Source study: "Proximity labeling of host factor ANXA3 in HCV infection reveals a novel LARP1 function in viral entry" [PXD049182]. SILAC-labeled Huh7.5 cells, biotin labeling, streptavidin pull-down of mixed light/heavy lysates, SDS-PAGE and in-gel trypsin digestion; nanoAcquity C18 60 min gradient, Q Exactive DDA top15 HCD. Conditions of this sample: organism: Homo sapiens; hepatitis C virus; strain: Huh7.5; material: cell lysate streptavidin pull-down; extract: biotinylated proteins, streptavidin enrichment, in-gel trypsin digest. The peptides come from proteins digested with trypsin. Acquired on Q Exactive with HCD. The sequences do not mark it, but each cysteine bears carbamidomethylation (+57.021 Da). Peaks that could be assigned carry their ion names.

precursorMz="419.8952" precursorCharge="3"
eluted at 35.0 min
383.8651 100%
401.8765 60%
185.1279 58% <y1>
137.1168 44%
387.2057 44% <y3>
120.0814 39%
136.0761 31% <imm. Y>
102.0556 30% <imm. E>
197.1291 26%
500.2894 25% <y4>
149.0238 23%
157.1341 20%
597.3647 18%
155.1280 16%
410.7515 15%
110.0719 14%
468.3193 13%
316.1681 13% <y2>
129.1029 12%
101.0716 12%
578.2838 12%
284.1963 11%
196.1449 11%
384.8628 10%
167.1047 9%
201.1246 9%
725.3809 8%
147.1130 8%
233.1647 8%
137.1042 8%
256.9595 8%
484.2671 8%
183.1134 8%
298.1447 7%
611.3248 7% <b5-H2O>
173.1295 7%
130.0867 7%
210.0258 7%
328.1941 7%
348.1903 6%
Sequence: VK(+8)YETELAMR(+10), probability 0.50 / something unlisted, probability 0.50